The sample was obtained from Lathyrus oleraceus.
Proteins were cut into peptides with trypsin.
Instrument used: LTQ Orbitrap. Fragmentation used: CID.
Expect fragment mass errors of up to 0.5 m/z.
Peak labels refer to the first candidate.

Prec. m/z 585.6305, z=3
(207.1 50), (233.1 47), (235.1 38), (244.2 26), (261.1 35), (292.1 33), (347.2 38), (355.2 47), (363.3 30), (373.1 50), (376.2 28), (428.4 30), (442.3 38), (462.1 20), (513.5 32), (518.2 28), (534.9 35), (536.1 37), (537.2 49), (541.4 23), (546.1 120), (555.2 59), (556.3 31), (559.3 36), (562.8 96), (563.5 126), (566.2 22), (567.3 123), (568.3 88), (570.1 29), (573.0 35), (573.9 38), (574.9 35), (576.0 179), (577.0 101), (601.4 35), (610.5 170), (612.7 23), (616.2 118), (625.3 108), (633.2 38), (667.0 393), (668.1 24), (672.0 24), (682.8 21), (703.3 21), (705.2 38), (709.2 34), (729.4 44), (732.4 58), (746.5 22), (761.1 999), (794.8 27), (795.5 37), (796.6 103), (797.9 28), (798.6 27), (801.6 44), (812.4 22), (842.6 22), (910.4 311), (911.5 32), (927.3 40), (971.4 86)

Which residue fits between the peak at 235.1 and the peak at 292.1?
The separation is 57.0, consistent with glycine (G) at residue mass 57.0.

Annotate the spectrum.
207.1 (a_2), 235.1 (b_2), 292.1 (b_3), 513.5 (y_4), 536.1 (b_5), 546.1 (y_9(2+)), 610.5 (y_10(2+)), 667.0 (y_11(2+)), 732.4 (y_12(2+)), 761.1 (y_13(2+)), 796.6 (y_14(2+)), 812.4 (y_7)

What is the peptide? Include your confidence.
#1 YAGMLEYDGELKLPR, probability 99%

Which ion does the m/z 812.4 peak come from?
m/z 812.4 is due to y_7, that is, the last 7 residues (GELKLPR), charge 1+.